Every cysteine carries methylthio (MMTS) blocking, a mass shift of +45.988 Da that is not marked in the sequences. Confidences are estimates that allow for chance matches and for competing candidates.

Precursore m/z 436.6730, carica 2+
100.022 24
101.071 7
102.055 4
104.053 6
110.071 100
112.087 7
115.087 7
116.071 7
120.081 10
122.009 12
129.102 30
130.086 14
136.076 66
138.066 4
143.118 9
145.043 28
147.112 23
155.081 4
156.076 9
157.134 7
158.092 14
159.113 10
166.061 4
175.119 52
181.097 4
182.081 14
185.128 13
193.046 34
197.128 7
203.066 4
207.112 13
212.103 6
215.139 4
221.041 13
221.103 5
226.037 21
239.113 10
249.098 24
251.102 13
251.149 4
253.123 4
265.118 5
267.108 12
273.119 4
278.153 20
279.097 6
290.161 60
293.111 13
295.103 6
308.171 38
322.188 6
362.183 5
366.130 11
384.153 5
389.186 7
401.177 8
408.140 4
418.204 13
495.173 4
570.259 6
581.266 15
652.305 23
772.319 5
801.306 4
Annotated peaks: 101.071 immonium Q, 112.087 immonium R-NH3, 136.076 immonium Y, 158.092 y1-NH3, 175.119 y1, 193.046 a2, 221.041 b2, 273.119 y2-NH3, 401.177 y3-NH3, 418.204 y3, 581.266 y4, 652.305 y5, 801.306 y6
Proposed peptide: ACAYQDR
Assignment confidence: 99%
Mods: only the fixed ones
Elemental formula: C34H53N11O12S2
Calculated monoisotopic mass: 871.3317 Da
Mass error: -0.2 ppm
Share of listed intensity explained: 28%
Bond coverage: 5 of 6
Organism: Homo sapiens
Observed mass: 871.331 Da

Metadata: Material from Homo sapiens was analysed. Recorded for this sample: strain: HEK293T; material: whole-cell lysate; extract: none (whole-cell digest); pool: Control-PEROXO and HA-PEROXO cells combined, high pH fractionated. The proteins were cleaved with trypsin. Instrument for these spectra: Q Exactive HF-X.